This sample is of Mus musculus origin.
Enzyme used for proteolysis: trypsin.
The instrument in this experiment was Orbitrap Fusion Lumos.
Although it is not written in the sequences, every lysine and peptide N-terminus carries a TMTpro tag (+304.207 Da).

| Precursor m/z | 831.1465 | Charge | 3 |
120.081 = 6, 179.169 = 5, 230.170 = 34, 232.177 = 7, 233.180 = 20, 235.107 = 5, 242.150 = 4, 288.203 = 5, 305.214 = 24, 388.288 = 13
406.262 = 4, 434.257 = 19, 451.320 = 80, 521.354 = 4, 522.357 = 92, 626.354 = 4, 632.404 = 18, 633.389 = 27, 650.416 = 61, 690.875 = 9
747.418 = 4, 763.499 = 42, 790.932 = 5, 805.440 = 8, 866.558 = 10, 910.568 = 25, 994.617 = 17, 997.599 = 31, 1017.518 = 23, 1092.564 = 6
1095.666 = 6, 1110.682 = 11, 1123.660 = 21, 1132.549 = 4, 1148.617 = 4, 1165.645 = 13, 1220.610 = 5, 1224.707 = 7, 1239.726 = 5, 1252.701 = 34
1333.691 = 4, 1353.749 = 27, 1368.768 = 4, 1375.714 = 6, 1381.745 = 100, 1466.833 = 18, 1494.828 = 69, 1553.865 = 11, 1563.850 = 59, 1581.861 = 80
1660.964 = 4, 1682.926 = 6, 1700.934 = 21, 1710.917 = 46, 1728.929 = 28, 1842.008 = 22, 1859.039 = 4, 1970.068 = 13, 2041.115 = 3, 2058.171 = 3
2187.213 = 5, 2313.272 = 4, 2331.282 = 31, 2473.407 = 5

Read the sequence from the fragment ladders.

Precursor (3+) at m/z 831.1465: neutral mass 2490.418 Da.

For the y series, read from the C-terminus and start from water plus a proton (19.018):
y1 451.320: +432.302 = K(+304.21)
y2 522.357: +71.037 = A
y3 650.416: +128.059 = Q
y4 763.499: +113.083 = L/I
y5 910.568: +147.069 = F
y6 997.599: +87.031 = S
y7 1110.682: +113.083 = L/I
y8 1239.726: +129.044 = E
y9 1368.768: +129.042 = E
y 2058.171: +689.403 = residues left unassigned
The last y ion falls 433.25 short of MH+, which corresponds to E with the terminal +304.21

Starting from a proton (1.007), the b series reads from the N-terminus:
b1 434.257: +433.250 = E with the terminal +304.21
b2 866.558: +432.301 = K(+304.21)
b3 994.617: +128.059 = Q
b4 1123.660: +129.043 = E
b5 1252.701: +129.041 = E
b6 1381.745: +129.044 = E
b7 1494.828: +113.083 = L/I
b8 1581.861: +87.033 = S
b9 1728.929: +147.068 = F
b10 1842.008: +113.079 = L/I
b11 1970.068: +128.060 = Q
b12 2041.115: +71.047 = A
Remaining mass between the last b ion and MH+ - H2O: 432.30 = K(+304.21)

The match is EKQEEELSFLQAK (calculated mass 2490.415 Da). The mass differences alone cannot distinguish L from I.

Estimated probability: 99%
Peaks accounted for: 120.081 -> imm F; 235.107 -> internal SF; 242.150 -> internal LQ; 305.214 -> tag ion; 406.262 -> a1; 434.257 -> b1; 451.320 -> y1; 522.357 -> y2; 632.404 -> y3-H2O; 633.389 -> y3-NH3; 650.416 -> y3; 763.499 -> y4; 866.558 -> b2; 910.568 -> y5; 994.617 -> b3; 997.599 -> y6; 1095.666 -> a4; 1110.682 -> y7; 1123.660 -> b4; 1224.707 -> a5; 1239.726 -> y8; 1252.701 -> b5; 1353.749 -> a6; 1368.768 -> y9; 1381.745 -> b6; 1466.833 -> a7; 1494.828 -> b7; 1553.865 -> a8; 1563.850 -> b8-H2O; 1581.861 -> b8; 1700.934 -> a9; 1710.917 -> b9-H2O; 1728.929 -> b9; 1842.008 -> b10; 1970.068 -> b11; 2041.115 -> b12; 2058.171 -> y12